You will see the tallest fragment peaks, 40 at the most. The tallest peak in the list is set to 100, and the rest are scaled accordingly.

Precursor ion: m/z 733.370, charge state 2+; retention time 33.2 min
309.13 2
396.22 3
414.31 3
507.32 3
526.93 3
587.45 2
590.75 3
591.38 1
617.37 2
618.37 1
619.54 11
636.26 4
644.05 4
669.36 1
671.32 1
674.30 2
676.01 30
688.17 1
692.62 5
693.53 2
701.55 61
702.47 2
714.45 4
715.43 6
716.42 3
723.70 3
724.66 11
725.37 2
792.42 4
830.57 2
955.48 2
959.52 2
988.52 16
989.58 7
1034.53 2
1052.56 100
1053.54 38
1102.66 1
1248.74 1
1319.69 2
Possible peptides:
  DLGKPYGVEAAM(ox)AK, probability 99%
Chemical formula: C64H104N16O21S
Calculated monoisotopic mass: 1464.7283 Da
Explained intensity: 65%
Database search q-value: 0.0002
Peak annotations: y5 507.32; y6 636.26; y8 792.42; y9 955.48; y10 1052.56; y10(2+) 526.93; y11(2+) 590.75; y12(2+) 619.54; y13(2+) 676.01; b4 414.31; b6 674.30; b8 830.57; b9 959.52; b13 1319.69; y10-18 1034.53; b4-18 396.22; b7-17 714.45; precursor-18(2+) 724.66; y10 iso1 1053.54

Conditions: Taxonomy: Clostridioides difficile 630. The study establishes 15N metabolic labeling for relative protein quantification in Clostridioides difficile 630Δerm. Cytosolic proteomes of cells grown in complex medium (BHI) and two minimal media (CDMM, CDCM), harvested in late exponential and early stationary phase in biological triplicates, were spiked with a 15N-labelled heavy standard and compared with label-free quantification (NSAF, LFQ). Proteins were cut into peptides with trypsin. The fragmentation method was CID, and the measurements were made on LTQ Orbitrap Velos. Fragment tolerance: 0.5 m/z.